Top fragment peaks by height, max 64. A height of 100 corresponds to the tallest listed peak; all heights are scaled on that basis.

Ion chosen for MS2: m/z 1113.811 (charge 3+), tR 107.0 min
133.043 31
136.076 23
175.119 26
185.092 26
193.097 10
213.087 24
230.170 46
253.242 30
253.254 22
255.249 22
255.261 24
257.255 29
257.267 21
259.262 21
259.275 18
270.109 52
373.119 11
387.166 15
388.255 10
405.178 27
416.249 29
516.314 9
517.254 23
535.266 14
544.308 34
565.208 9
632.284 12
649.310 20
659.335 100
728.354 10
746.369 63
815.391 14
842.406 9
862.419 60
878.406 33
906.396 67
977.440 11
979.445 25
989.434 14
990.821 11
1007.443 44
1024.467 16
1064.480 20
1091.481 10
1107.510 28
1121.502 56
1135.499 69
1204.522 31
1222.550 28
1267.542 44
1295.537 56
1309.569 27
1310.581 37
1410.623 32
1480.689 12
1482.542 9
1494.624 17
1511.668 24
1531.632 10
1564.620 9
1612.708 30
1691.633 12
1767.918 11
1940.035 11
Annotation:
  175.119 y1 +R
  535.266 y4 +SC[+57.0215]I
  649.310 y5 +N
  862.419 y7 +NV
  977.440 y8 +D
  1064.480 y9 +S
  1121.502 y10 +G
  1222.550 y11 +T
  1309.569 y12 +S
  1410.623 y13 +T
  1511.668 y14 +T
  1612.708 y15 +T
  416.249 b1 +[+229.1629]-W
  544.308 b2 +Q
  659.335 b3 +D
  746.369 b4 +S
  906.396 b5 +C[+57.0215]
  1007.443 b6 +T
  1135.499 b7 +Q
  1295.537 b8 +C[+57.0215]
  1564.620 b11 +PDG
  517.254 y4-H2O
  632.284 y5-NH3
  1204.522 y11-H2O
  1494.624 y14-NH3
  728.354 b4-H2O
  989.434 b6-H2O
  388.255 a1
  516.314 a2
  878.406 a5
  979.445 a6
  1107.510 a7
  1267.542 a8
  185.092 int. PD-CO
  213.087 int. PD
  270.109 int. PDG
  373.119 int. C[+57.0215]PD
  133.043 C(cam) immonium
  136.076 Y immonium
  230.170 whole tag
  1310.581 y12 M+1
Best hit: [+229.1629]-WQDSC[+57.0215]TQC[+57.0215]PDGYTTTSTGSDNVNSC[+57.0215]IR, 0.99
Share of listed intensity explained: 78%
Cleavages seen: 21 of 26
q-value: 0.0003
Source protein: Uncharacterized protein (MGAL_10B058600, A0A8B6F3H4)
Organism: Mytilus galloprovincialis
Precursor neutral mass: 3338.411 Da
Residues the ladder does not order: P9-G11, N21-V22, S24-I26

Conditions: The sample material stems from Mytilus galloprovincialis. Experimental condition: material: oocytes; multiplexed conditions: seawater control, DMSO 1.5 M, ethylene glycol 1.5 M, each cryoprotectant with flash freezing or monitored slow freezing; fraction: 3. Enzymatic digestion was performed using trypsin. Acquisition was done on LTQ Orbitrap Elite.